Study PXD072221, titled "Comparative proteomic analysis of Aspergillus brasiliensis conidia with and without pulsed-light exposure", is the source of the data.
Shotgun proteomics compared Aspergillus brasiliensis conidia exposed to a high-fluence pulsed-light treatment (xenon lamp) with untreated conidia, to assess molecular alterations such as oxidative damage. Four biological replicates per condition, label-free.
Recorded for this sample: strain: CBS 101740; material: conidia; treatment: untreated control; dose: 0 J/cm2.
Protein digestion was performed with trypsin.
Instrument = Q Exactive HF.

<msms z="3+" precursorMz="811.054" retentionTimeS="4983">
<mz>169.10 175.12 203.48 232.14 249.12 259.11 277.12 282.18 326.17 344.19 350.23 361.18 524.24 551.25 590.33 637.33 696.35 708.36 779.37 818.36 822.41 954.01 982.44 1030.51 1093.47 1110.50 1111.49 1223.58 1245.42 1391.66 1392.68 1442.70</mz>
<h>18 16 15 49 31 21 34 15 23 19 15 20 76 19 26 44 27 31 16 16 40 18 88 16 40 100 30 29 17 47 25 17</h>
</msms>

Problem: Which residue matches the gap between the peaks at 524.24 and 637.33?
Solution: The gap is 113.09, which matches leucine or isoleucine (L/I), residue mass 113.08.

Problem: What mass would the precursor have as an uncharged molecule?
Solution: Take the m/z, subtract 1.00728, multiply what remains by 3, and you get 2430.140 Da.

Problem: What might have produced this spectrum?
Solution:
* EFITELC[Carbamidomethyl]FPAIQC[Carbamidomethyl]NAIYEGR: 0.99

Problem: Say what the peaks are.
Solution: PA internal (169.10), y1 (175.12), y2 (232.14), a2 (249.12), b2-H2O (259.11), b2 (277.12), PAI internal (282.18), y3 (361.18), y4 (524.24), y5 (637.33), y12++ (696.35), y6 (708.36), y7 (822.41), y8 (982.44), y9-NH3 (1093.47), y9 (1110.50), y10 (1223.58), y12 (1391.66)

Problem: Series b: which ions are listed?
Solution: b2.

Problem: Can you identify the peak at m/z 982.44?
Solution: m/z 982.44 is due to y8, that is, the last 8 residues (CNAIYEGR), charge 1+.

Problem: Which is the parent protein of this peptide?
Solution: Argininosuccinate synthase (ASPBRDRAFT_46323, A0A1L9UBH9), residues 68 to 87.

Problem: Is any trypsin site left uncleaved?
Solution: Zero.